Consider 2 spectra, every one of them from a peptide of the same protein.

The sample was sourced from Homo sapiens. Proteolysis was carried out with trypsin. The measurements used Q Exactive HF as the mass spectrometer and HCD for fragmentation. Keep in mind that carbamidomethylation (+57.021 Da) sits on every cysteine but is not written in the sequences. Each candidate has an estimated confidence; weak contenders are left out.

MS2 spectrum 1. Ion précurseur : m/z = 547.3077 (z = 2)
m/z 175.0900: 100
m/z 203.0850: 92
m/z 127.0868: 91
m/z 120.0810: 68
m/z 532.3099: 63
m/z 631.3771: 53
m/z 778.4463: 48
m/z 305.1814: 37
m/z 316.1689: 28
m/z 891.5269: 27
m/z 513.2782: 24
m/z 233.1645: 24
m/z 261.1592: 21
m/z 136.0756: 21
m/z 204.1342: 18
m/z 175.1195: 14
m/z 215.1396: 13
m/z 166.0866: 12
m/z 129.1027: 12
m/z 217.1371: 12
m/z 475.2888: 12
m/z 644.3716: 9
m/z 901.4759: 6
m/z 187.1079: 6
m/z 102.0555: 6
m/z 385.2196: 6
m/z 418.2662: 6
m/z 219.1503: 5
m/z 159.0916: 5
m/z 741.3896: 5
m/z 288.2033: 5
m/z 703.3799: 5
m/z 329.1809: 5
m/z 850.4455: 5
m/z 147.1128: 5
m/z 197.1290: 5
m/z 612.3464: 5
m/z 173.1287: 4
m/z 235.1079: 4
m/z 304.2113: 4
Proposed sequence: AMLFVGGLTGK
How sure: 0.99
Annotation:
m/z 175.0900: 100 = a2
m/z 203.0850: 92 = b2
m/z 127.0868: 91 = unknown
m/z 120.0810: 68 = F immonium
m/z 532.3099: 63 = y6
m/z 631.3771: 53 = y7
m/z 778.4463: 48 = y8
m/z 305.1814: 37 = y3
m/z 316.1689: 28 = b3
m/z 891.5269: 27 = y9
m/z 513.2782: 24 = unknown
m/z 233.1645: 24 = LF-CO internal
m/z 261.1592: 21 = LF internal
m/z 136.0756: 21 = unknown
m/z 204.1342: 18 = y2
m/z 175.1195: 14 = unknown
m/z 215.1396: 13 = LT internal
m/z 166.0866: 12 = unknown
m/z 129.1027: 12 = y1-H2O
m/z 217.1371: 12 = unknown
m/z 475.2888: 12 = y5
m/z 644.3716: 9 = unknown
m/z 901.4759: 6 = unknown
m/z 187.1079: 6 = y2-NH3
m/z 102.0555: 6 = unknown
m/z 385.2196: 6 = unknown
m/z 418.2662: 6 = y4
m/z 219.1503: 5 = unknown
m/z 159.0916: 5 = unknown
m/z 741.3896: 5 = unknown
m/z 288.2033: 5 = unknown
m/z 703.3799: 5 = unknown
m/z 329.1809: 5 = GGLT internal
m/z 850.4455: 5 = unknown
m/z 147.1128: 5 = y1
m/z 197.1290: 5 = LT-H2O internal
m/z 612.3464: 5 = unknown
m/z 173.1287: 4 = unknown
m/z 235.1079: 4 = unknown
m/z 304.2113: 4 = unknown

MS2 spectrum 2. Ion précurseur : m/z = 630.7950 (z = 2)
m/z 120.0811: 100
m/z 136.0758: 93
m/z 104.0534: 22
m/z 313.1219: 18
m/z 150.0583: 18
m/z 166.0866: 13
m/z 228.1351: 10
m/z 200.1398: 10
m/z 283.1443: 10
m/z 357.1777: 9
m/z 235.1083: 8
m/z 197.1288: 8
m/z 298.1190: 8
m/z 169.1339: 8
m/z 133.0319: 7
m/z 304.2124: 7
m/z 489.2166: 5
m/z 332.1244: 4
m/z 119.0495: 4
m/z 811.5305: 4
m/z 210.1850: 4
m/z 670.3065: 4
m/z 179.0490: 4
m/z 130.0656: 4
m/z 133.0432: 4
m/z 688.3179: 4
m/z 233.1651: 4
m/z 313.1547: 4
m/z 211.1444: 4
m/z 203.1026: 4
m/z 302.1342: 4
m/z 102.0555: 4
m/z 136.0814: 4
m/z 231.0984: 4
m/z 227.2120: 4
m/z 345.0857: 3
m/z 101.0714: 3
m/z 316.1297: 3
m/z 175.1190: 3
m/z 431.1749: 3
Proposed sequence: TEAESGLLFYM
How sure: 0.99
Annotation:
m/z 120.0811: 100 = F immonium
m/z 136.0758: 93 = Y immonium
m/z 104.0534: 22 = M immonium
m/z 313.1219: 18 = y2
m/z 150.0583: 18 = y1
m/z 166.0866: 13 = unknown
m/z 228.1351: 10 = unknown
m/z 200.1398: 10 = unknown
m/z 283.1443: 10 = unknown
m/z 357.1777: 9 = unknown
m/z 235.1083: 8 = unknown
m/z 197.1288: 8 = unknown
m/z 298.1190: 8 = unknown
m/z 169.1339: 8 = unknown
m/z 133.0319: 7 = unknown
m/z 304.2124: 7 = unknown
m/z 489.2166: 5 = unknown
m/z 332.1244: 4 = unknown
m/z 119.0495: 4 = unknown
m/z 811.5305: 4 = unknown
m/z 210.1850: 4 = unknown
m/z 670.3065: 4 = b7-H2O
m/z 179.0490: 4 = unknown
m/z 130.0656: 4 = unknown
m/z 133.0432: 4 = unknown
m/z 688.3179: 4 = b7
m/z 233.1651: 4 = unknown
m/z 313.1547: 4 = unknown
m/z 211.1444: 4 = unknown
m/z 203.1026: 4 = a2
m/z 302.1342: 4 = b3
m/z 102.0555: 4 = E immonium
m/z 136.0814: 4 = unknown
m/z 231.0984: 4 = b2
m/z 227.2120: 4 = unknown
m/z 345.0857: 3 = unknown
m/z 101.0714: 3 = unknown
m/z 316.1297: 3 = unknown
m/z 175.1190: 3 = unknown
m/z 431.1749: 3 = b4

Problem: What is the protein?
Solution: Laminin subunit alpha-2 (LAMA2, P24043).